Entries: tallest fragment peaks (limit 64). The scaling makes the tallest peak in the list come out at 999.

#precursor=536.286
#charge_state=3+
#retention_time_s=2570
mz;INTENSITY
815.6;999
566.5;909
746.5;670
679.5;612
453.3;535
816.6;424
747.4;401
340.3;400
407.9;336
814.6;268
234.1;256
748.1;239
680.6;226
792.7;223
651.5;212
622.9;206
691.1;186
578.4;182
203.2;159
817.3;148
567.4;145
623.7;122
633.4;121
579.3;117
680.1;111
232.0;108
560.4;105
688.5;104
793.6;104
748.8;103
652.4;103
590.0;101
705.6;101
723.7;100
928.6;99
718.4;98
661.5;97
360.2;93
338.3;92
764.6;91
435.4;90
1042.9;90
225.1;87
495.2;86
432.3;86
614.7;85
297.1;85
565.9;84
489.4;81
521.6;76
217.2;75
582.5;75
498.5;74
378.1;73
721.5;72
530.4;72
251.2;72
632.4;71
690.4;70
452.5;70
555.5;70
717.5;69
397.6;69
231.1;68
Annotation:
- 234.1: y_2+
- 578.4: y_6+
- 718.4: y_8+
- 360.2: y_8++
- 815.6: y_9+
- 928.6: y_10+
- 590.0: y_12++
- 633.4: y_13++
- 691.1: y_14++
- 566.5: b_5+
- 679.5: b_6+
- 340.3: b_6++
- 792.7: b_7+
- 622.9: b_13++
- 217.2: y_2-NH3+
- 432.3: y_4-H2O+
- 560.4: y_6-H2O+
- 632.4: y_7-NH3+
- 661.5: b_6-H2O+
- 651.5: a_6+
- 764.6: a_7+
- 530.4: precursor-H2O+++
- 567.4: b_5+ isotope
- 793.6: b_7+ isotope
- 816.6: y_9+ isotope
Ranked matches:
#1 LLDSHLIPS[-18.0106]AGASESK - 85%
Theoretical neutral mass: 1605.8362 Da
Intensity explained: 52%
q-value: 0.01
Measured neutral mass: 1605.836 Da

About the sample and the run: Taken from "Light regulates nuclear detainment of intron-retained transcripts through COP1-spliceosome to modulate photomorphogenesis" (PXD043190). Sample from Arabidopsis thaliana. Recorded for this sample: genotype: DCS4 overexpression (Flag tag); treatment: immunoprecipitation bait DCS4 (Flag tag). Peptides were produced with trypsin as the protease. The spectra come from Orbitrap Fusion, and fragmentation was by HCD. Fragments were measured at unit resolution, so match them within 0.5 m/z.